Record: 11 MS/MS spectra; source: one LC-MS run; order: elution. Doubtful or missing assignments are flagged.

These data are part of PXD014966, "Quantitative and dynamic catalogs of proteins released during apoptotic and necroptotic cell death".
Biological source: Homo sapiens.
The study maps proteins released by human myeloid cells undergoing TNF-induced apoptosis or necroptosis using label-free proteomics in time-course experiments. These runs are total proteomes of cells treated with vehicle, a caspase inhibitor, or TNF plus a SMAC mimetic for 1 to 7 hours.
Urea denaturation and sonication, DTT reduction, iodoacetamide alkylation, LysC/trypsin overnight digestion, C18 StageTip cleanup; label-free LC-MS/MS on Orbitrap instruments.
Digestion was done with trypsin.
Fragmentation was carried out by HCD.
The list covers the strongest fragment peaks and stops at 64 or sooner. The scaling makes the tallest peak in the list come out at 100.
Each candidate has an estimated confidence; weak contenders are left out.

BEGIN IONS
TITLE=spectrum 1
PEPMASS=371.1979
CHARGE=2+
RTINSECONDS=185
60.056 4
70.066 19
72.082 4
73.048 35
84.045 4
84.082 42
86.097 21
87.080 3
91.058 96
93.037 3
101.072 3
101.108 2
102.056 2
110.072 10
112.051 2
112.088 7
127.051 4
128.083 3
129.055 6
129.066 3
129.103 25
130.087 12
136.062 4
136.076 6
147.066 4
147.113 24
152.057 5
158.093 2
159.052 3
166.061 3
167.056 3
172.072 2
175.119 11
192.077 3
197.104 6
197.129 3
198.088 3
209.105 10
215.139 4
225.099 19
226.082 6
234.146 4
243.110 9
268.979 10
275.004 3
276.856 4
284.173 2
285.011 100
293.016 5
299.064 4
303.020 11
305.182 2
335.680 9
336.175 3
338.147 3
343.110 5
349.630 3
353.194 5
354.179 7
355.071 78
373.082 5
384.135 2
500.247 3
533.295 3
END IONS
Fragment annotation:
K-NH3 immonium 84.08
y1-H2O 129.10
y1 147.11
y1-NH3 130.09
H immonium 110.07
b2 209.11
y6^2 335.68
E-H2O immonium 84.05
y2 234.15
V immonium 72.08
b3 338.15
y5 533.30
y3 305.18
K immonium 101.11
E immonium 102.06
Putative peptide: AHEVASK
Estimated probability: 90%
Precursor neutral mass: 740.381 Da

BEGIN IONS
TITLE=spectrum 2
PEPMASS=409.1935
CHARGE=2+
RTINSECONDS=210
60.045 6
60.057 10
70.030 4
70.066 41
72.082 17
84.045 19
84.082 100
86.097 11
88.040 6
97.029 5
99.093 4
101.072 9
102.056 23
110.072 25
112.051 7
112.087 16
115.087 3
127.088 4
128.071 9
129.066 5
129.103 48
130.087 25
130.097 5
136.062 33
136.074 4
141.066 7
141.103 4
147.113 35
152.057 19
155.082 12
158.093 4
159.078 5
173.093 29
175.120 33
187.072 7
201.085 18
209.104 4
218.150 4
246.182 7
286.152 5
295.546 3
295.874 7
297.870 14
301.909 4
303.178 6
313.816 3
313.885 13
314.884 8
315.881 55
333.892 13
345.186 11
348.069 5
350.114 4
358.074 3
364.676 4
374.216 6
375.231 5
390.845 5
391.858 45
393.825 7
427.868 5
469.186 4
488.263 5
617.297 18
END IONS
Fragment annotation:
y1 175.12
a2 173.09
E immonium 102.06
E-H2O immonium 84.05
y5 617.30
b2 201.09
R-NH3 immonium 112.09
Q immonium 101.07
y2 303.18
y3 374.22
y2-NH3 286.15
y4 488.26
y6-H2O^2 364.68
y1-NH3 158.09
Putative peptide: AEENAQR
Estimated probability: 90%
Precursor neutral mass: 816.372 Da

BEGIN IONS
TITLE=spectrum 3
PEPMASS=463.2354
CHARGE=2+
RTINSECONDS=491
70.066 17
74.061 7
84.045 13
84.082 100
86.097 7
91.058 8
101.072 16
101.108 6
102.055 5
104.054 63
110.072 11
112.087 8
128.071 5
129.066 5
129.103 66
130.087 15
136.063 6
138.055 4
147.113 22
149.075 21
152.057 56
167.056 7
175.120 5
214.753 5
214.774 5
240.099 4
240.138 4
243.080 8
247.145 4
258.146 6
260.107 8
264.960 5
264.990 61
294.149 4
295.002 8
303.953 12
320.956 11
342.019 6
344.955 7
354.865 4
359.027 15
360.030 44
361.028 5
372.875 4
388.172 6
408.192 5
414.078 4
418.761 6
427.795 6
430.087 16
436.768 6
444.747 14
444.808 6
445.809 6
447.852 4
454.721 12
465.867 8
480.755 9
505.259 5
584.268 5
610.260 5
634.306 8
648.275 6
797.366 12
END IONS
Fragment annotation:
K-NH3 immonium 84.08
y1-H2O 129.10
y1 147.11
Q immonium 101.07
y1-NH3 130.09
E-H2O immonium 84.05
precursor-NH3^2 454.72
y6 797.37
y5 634.31
T immonium 74.06
a1 101.11
y2-NH3 258.15
E immonium 102.06
y4 505.26
Putative peptide: KYEETQK
Estimated probability: 90%
Precursor neutral mass: 924.456 Da

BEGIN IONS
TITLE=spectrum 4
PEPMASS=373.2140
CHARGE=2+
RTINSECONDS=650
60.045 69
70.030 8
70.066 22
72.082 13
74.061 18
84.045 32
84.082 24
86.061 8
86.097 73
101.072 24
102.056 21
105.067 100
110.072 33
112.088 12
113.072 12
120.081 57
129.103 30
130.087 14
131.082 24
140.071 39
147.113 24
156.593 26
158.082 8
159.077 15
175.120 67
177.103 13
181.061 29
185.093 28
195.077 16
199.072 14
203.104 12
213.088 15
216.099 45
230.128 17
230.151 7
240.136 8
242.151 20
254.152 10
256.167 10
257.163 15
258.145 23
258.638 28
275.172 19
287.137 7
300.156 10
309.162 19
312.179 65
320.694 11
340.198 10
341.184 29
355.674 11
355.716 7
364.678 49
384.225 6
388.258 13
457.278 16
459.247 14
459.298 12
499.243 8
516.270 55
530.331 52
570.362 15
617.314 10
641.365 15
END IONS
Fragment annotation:
L/I immonium 86.10
a1 60.05
y5 530.33
b2 216.10
Q-NH3 immonium 84.05
y1-H2O 129.10
y1 147.11
K-NH3 immonium 84.08
Q immonium 101.07
y2-NH3 258.15
y2 275.17
y6-NH3 641.37
y2-H2O 257.16
y1-NH3 130.09
b2-NH3 199.07
y3 388.26
y4 459.30
int. AAL 256.17
b3 287.14
y4^2 230.15
int. QAAL 384.23
Putative peptide: SQAALQK
Estimated probability: 99%
Precursor neutral mass: 744.413 Da

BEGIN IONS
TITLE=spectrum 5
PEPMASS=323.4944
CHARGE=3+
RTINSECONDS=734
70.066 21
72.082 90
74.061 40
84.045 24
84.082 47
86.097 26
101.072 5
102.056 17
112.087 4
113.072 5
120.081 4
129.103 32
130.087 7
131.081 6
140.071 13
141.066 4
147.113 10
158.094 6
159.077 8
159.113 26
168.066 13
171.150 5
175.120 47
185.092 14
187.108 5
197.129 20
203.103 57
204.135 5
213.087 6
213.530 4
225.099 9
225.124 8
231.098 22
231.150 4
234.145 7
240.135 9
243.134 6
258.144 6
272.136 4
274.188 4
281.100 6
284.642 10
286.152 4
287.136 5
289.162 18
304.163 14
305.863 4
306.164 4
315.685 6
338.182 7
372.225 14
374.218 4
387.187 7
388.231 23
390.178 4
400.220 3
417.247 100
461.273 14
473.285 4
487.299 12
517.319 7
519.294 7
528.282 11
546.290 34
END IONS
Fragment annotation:
y3^2 203.10
K-NH3 immonium 84.08
y1^2 74.06
y1-H2O 129.10
L/I immonium 86.10
E-H2O immonium 84.05
P immonium 70.07
E immonium 102.06
y1 147.11
b2 225.10
y1-NH3 130.09
b3 338.18
y3-H2O 387.19
y2-H2O 258.14
Putative peptide: SHLEPEEK
Estimated probability: 55%
Competing matches: anything else (confidence 45%)
Precursor neutral mass: 967.461 Da

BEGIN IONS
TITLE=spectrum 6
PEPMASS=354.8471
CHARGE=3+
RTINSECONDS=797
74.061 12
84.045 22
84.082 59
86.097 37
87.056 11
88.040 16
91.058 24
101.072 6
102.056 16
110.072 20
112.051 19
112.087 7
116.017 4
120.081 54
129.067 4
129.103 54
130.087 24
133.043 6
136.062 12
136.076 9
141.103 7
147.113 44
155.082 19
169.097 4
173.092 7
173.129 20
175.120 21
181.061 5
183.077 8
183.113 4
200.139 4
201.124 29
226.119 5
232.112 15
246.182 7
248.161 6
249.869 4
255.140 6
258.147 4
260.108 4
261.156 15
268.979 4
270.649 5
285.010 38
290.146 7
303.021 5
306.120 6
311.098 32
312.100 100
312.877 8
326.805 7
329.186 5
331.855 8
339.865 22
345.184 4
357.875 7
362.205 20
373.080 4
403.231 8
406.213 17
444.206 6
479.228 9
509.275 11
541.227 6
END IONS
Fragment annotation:
K-NH3 immonium 84.08
y1-H2O 129.10
y1 147.11
y1-NH3 130.09
E-H2O immonium 84.05
y3 406.21
E immonium 102.06
D immonium 88.04
y1^2 74.06
N immonium 87.06
y2 246.18
b4 444.21
b5-NH3 541.23
C(cam) immonium 133.04
b3 329.19
b2-NH3 183.11
b2 200.14
Putative peptide: KAEDNVC(+57.02)VK
Estimated probability: 90%
Precursor neutral mass: 1061.519 Da

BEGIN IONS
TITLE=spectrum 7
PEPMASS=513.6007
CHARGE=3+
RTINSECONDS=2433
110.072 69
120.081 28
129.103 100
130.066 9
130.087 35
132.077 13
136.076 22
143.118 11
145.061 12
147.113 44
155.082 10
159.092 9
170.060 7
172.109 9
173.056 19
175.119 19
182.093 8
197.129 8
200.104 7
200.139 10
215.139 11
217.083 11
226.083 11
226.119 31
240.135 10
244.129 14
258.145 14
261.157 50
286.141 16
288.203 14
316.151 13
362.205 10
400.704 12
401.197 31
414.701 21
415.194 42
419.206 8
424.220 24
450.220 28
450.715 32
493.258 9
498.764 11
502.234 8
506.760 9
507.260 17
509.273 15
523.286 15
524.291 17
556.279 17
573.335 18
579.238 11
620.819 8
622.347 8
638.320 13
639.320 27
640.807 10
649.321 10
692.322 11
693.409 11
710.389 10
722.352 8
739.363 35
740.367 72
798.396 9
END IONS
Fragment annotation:
y1-H2O 129.10
H immonium 110.07
y2 261.16
y1 147.11
b7-NH3^2 415.19
y1-NH3 130.09
b8-NH3^2 450.72
b8-H2O^2 450.22
F immonium 120.08
b7-H2O^2 414.70
b9-NH3^2 507.26
y4 509.27
y2-NH3 244.13
b6-NH3 692.32
b5-NH3 579.24
y3 362.21
a2 172.11
b9-H2O^2 506.76
b2-H2O 182.09
b4-NH3 419.21
y10^2 620.82
b2 200.10
Putative peptide: QAVHC(+57.02)IHAIFTNK
Estimated probability: 99%
Precursor neutral mass: 1537.780 Da
Likely also present: DGLTDVYNK (2+, m/z 512.75): b2 173.06, b3 286.14, y3 424.22, y4 523.29, y5 638.32, y6 739.36

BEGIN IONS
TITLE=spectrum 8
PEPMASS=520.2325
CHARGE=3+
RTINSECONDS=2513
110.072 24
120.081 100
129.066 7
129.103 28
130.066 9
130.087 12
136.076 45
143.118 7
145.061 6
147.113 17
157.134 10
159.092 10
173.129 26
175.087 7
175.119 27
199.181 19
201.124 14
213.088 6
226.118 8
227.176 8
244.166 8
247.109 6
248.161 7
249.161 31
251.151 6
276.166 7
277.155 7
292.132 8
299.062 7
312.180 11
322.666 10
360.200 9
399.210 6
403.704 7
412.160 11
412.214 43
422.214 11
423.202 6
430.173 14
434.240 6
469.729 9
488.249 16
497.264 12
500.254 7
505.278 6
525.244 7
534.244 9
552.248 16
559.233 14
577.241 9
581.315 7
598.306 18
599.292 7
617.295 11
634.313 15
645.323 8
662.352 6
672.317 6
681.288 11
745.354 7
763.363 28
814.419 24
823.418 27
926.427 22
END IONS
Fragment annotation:
F immonium 120.08
Y immonium 136.08
y1 175.12
H immonium 110.07
y4-CH4SO 488.25
y4 552.25
b3 430.17
b4-H2O 559.23
b3-H2O 412.16
y5 681.29
b4 577.24
y2 276.17
b5-H2O 672.32
y3 423.20
Putative peptide: EYHFISTEEM(+15.99)TR
Estimated probability: 99%
Precursor neutral mass: 1557.676 Da
Likely also present: IYEEAWTK (2+, m/z 520.26): y1 147.11, y2 248.16, b2 277.16, y3 434.24, y4 505.28, y6 763.36, y7 926.43

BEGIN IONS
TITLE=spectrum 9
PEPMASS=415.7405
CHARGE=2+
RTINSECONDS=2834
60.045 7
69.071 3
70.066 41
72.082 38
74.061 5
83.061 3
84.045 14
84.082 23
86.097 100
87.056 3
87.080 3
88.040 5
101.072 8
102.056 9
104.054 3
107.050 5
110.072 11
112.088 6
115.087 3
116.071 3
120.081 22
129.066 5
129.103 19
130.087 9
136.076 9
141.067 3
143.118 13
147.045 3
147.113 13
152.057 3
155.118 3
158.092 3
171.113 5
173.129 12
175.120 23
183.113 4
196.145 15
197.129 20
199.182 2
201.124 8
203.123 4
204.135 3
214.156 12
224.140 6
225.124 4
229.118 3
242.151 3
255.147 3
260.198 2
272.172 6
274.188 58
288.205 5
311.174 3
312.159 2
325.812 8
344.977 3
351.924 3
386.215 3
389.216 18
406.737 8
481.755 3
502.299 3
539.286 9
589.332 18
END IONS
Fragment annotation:
L/I immonium 86.10
y2 274.19
V immonium 72.08
y1 175.12
y3 389.22
y5 589.33
Q-NH3 immonium 84.05
a2 214.16
int. LS-CO 173.13
b5-H2O 539.29
int. LS 201.12
a1 101.07
precursor-H2O^2 406.74
S immonium 60.05
R-NH3 immonium 112.09
b2-H2O 224.14
D immonium 88.04
b2-NH3 225.12
int. LS-H2O 183.11
y1-NH3 158.09
b2 242.15
int. LD 229.12
y4 502.30
b3-H2O 311.17
b3-NH3 312.16
Putative peptide: QLSLDVR
Estimated probability: 99%
Precursor neutral mass: 829.466 Da

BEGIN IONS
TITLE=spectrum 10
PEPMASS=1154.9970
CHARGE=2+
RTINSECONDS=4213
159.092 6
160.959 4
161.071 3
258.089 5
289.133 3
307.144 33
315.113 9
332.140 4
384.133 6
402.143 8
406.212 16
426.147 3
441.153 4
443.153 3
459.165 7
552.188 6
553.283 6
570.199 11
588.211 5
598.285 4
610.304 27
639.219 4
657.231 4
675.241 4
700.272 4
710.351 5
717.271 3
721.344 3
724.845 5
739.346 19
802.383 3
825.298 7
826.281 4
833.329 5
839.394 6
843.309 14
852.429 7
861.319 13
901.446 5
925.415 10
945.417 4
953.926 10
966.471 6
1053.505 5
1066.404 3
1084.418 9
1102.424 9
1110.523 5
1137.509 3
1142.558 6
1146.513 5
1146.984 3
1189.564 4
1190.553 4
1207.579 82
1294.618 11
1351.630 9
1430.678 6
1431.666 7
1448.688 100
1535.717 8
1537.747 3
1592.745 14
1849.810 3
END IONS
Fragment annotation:
y14 1448.69
y11 1207.58
y2 307.14
y5 610.30
y6 739.35
y3 406.21
y16 1592.75
b8-H2O 843.31
b8 861.32
y12 1294.62
y18^2 925.42
y19^2 953.93
b11 1102.42
int. GPC(+57.02) 315.11
b11-H2O 1084.42
y13 1351.63
y15 1535.72
int. PC(+57.02)GS 402.14
y14-NH3 1431.67
y7 852.43
y4 553.28
y14-H2O 1430.68
y8 966.47
W immonium 159.09
y10 1110.52
int. PC(+57.02) 258.09
y9 1053.51
y14^2 724.85
a8 833.33
y11-NH3 1190.55
int. PGSNIE 598.29
y11-H2O 1189.56
y19-NH3^2 945.42
y18 1849.81
y2-H2O 289.13
b6 717.27
Putative peptide: WSEGPC(+57.02)GSPGSPGSNIEGFVC(+57.02)K
Estimated probability: 99%
Precursor neutral mass: 2307.979 Da

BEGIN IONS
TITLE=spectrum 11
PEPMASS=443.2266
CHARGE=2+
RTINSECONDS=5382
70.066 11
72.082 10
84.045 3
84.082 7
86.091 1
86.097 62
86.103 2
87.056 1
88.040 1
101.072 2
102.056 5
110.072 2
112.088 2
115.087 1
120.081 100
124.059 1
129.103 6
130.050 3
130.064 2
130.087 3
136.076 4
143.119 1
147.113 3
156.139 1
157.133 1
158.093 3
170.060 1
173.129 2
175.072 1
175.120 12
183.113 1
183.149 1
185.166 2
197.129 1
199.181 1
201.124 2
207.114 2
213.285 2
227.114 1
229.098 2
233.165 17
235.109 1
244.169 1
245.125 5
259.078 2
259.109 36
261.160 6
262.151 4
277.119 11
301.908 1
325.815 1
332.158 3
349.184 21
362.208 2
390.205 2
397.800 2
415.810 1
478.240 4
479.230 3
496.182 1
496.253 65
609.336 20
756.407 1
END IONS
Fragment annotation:
F immonium 120.08
y4 496.25
L/I immonium 86.10
b2-H2O 259.11
y3 349.18
y5 609.34
int. FL-CO 233.17
y1 175.12
b2 277.12
int. FL 261.16
y2-NH3 245.13
a1 102.06
y4-H2O 478.24
y2 262.15
y1-NH3 158.09
y3-NH3 332.16
y4-NH3 479.23
b1 130.05
b3 390.21
int. FS-CO 207.11
a3 362.21
R-NH3 immonium 112.09
y6 756.41
int. SS 175.07
int. FS 235.11
Putative peptide: (+42.01)-SFLFSSR
Estimated probability: 99%
Precursor neutral mass: 884.439 Da